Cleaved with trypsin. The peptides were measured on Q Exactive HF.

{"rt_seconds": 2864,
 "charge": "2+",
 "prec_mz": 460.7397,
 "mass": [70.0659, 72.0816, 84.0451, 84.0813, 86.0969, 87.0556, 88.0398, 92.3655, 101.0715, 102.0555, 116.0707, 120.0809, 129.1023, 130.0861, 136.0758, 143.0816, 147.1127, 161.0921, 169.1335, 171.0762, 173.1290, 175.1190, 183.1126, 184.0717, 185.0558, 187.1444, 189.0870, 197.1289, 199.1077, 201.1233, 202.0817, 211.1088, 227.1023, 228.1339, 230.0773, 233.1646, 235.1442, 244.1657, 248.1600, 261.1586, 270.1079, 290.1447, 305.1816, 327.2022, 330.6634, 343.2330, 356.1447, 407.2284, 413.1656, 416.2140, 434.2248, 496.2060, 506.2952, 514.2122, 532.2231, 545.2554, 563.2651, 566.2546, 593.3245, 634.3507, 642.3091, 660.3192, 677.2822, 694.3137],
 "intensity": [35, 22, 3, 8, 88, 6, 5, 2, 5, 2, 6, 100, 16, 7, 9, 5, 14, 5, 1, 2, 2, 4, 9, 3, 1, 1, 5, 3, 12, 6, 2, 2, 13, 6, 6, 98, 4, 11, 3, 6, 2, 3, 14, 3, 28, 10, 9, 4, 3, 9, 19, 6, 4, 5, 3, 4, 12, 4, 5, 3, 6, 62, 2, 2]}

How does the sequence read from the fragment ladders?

The precursor at m/z 460.7397 with charge 2+ has a neutral mass of 919.465 Da.

y ions in order from the C-terminus, measured from water plus a proton (19.018):
y1 147.1127: +128.0949 = K
y2 248.1600: +101.0473 = T
y3 305.1816: +57.0216 = G
y4 434.2248: +129.0432 = E
y5 563.2651: +129.0403 = E
y6 660.3192: +97.0541 = P
What is left from the last y ion to MH+: 260.15 = a gap that may be F + L/I (this step gives no order)

What the steps support is (260.15 Da)PEEGTK; they leave the rest open.

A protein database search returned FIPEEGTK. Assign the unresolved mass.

260.15: FI, 260.152 by calculation
Its calculated mass is 919.465 Da, and the precursor gives 919.465.

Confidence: almost certain
Peak labels:
mz,ion
70.0659,imm. P
84.0451,imm. E-H2O
84.0813,imm. K-NH3
86.0969,imm. L/I
102.0555,imm. E
120.0809,imm. F
129.1023,y1-H2O
130.0861,y1-NH3
147.1127,y1
199.1077,PE-CO internal
227.1023,PE internal
233.1646,a2
248.1600,y2
261.1586,b2
305.1816,y3
330.6634,y6(2+)
356.1447,PEE internal
413.1656,PEEG internal
416.2140,y4-H2O
434.2248,y4
514.2122,PEEGT internal
545.2554,y5-H2O
563.2651,y5
642.3091,y6-H2O
660.3192,y6